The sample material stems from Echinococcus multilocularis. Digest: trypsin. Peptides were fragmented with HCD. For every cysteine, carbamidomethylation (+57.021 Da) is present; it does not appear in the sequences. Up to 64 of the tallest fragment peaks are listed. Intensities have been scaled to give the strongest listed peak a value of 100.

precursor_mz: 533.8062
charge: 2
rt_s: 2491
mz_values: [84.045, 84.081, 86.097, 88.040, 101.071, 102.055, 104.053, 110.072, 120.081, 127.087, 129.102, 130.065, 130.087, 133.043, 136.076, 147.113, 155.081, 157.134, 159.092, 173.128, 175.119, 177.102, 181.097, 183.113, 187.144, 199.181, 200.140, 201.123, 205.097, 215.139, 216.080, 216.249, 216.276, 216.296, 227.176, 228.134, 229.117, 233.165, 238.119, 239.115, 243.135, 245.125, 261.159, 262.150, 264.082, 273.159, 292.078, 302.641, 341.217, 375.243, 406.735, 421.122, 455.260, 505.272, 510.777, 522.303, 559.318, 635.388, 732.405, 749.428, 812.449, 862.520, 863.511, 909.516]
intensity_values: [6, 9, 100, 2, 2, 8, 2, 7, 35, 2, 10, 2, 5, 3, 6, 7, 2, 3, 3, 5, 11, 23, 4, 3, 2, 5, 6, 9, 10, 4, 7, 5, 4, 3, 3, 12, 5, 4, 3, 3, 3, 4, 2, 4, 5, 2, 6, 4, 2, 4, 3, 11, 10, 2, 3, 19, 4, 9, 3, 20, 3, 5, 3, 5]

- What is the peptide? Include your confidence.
  GFINIFISR
Est. probability: 0.99
Other candidates: none found

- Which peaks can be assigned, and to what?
  86.097 imm(L/I) | 120.081 imm(F) | 173.128 internal-IS-CO | 175.119 y1 | 177.102 a2 | 183.113 internal-IS-H2O | 200.140 internal-IN-CO | 201.123 internal-IS | 205.097 b2 | 228.134 internal-IN | 233.165 internal-FI-CO | 245.125 y2-NH3 | 261.159 internal-FI | 262.150 y2 | 341.217 internal-INI | 505.272 y4-NH3 | 522.303 y4 | 635.388 y5 | 732.405 y6-NH3 | 749.428 y6 | 862.520 y7

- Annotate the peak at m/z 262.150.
  m/z 262.150 represents y2, namely the last 2 residues (SR), charge 1+.

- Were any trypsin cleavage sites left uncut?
  No missed sites.

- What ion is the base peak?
  The m/z 86.097 peak is imm(L/I), meaning the immonium ion of leucine or isoleucine.

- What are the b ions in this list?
  b2.